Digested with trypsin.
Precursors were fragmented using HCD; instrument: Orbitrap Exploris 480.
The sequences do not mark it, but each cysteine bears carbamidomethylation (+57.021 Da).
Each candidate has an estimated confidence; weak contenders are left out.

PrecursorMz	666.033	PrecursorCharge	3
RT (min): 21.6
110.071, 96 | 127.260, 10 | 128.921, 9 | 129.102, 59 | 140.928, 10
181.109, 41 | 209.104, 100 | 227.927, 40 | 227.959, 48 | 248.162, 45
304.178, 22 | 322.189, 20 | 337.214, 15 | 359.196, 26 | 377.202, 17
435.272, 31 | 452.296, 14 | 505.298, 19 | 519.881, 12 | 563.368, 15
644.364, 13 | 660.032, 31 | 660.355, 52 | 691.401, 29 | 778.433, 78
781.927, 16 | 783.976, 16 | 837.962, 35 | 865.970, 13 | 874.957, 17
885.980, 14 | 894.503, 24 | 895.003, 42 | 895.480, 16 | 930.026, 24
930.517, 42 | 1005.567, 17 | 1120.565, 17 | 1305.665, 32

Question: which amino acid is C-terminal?
Lysine [K].

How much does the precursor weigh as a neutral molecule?
Subtract 1.00728 from the m/z and multiply the result by 3: 1995.077 Da.

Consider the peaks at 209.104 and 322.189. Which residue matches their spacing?
Observed 113.085, residue mass 113.084, matched to leucine or isoleucine (L/I).

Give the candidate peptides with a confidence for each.
HALLKQGQDNLSSVKETK
Match probability: 99%

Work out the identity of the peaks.
209.104: b2, 110.071: immonium H, 778.433: y7, 129.102: y1-H2O, 660.355: parent-NH3+++, 248.162: y2, 895.003: y16++ iso1, 181.109: a2, 837.962: y15++, 1305.665: y12, 435.272: b4, 660.032: parent-H2O+++, 691.401: y6, 359.196: y3-H2O, 930.026: y17++, 894.503: y16++, 304.178: b3-H2O, 322.189: b3, 505.298: y4, 377.202: y3, 1005.567: y9, 874.957: b16++, 337.214: b6-H2O++, 563.368: b5, 885.980: y16-NH3++, 865.970: b16-H2O++